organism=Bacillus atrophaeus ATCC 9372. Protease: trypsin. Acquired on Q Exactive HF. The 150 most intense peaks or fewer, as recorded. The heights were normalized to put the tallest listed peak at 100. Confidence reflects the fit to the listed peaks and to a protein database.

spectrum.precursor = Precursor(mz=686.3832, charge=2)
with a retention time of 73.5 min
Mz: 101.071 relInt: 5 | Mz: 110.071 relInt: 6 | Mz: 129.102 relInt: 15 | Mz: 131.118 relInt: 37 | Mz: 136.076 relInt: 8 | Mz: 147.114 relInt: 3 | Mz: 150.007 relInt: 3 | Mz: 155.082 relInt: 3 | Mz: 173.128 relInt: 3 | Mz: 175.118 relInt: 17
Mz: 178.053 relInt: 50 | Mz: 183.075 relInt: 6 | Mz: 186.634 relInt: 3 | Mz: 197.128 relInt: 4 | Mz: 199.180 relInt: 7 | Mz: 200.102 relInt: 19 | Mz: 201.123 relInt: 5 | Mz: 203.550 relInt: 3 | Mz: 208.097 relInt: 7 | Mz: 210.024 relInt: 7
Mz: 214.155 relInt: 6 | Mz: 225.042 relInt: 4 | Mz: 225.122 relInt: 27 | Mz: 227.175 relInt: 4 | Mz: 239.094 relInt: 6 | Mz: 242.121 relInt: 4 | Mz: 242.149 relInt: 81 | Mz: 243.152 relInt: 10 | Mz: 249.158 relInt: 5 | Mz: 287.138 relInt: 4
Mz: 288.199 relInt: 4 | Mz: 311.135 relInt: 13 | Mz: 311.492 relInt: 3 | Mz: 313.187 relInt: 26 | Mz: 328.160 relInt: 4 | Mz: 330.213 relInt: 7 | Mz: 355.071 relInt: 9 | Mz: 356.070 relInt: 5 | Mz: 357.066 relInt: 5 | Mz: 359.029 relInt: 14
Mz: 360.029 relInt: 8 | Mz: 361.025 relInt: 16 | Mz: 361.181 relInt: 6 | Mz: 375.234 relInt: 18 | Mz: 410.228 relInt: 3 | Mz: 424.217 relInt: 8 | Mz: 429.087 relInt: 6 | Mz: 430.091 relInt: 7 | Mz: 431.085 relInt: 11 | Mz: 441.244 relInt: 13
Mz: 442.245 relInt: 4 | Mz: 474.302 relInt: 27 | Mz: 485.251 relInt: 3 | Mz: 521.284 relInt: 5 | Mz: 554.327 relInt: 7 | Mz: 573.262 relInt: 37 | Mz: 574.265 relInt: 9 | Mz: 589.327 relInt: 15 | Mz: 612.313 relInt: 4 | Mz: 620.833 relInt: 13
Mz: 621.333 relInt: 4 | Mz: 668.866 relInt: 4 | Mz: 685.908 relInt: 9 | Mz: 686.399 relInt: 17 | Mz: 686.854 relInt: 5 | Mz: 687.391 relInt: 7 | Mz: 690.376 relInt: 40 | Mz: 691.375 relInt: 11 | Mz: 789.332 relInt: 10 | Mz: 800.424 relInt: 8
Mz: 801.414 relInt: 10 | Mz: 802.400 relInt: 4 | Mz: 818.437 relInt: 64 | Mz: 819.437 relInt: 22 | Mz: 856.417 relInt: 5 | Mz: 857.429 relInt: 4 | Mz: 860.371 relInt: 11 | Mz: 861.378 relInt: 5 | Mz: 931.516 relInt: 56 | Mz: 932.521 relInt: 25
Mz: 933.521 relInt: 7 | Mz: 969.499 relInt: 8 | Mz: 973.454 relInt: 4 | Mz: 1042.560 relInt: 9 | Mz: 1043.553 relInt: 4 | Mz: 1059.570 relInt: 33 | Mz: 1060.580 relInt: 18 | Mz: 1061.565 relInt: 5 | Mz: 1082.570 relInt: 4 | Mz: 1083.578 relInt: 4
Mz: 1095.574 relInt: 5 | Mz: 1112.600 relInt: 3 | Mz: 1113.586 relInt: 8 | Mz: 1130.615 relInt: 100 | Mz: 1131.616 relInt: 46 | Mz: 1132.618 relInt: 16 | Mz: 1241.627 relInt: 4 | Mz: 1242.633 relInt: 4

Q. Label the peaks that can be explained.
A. 175.118 = y1, 288.199 = y2, 375.234 = y3, 474.302 = y4, 589.327 = y5, 690.376 = y6, 818.437 = y7, 931.516 = y8, 1059.570 = y9, 1130.615 = y10, 242.149 = b2, 313.187 = b3, 441.244 = b4, 554.327 = b5, 800.424 = y7-H2O, 801.414 = y7-NH3, 521.284 = y9-H2O²⁺, 1112.600 = y10-H2O, 1113.586 = y10-NH3, 620.833 = y11-H2O²⁺, 225.122 = b2-NH3, 424.217 = b4-NH3, 214.155 = a2, 173.128 = SL-CO internal, 200.102 = QA internal, 201.123 = SL internal, 328.160 = QAQ internal, 101.071 = immonium Q, 243.152 = b2 13C, 442.245 = b4 13C, 621.333 = y11-H2O²⁺ 13C, 691.375 = y6 13C, 819.437 = y7 13C, 932.521 = y8 13C, 933.521 = y8 13C2, 1060.580 = y9 13C, 1131.616 = y10 13C, 1132.618 = y10 13C2

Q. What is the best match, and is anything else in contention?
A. LQAQLQTDVSLR (confidence 99%)
Apparently also in the isolation window: LGKEQNADILIATDPDADR [z=3] - 361.181 = y3, 573.262 = y5, 789.332 = y7, 856.417 = b8, 860.371 = y8, 969.499 = b9, 973.454 = y9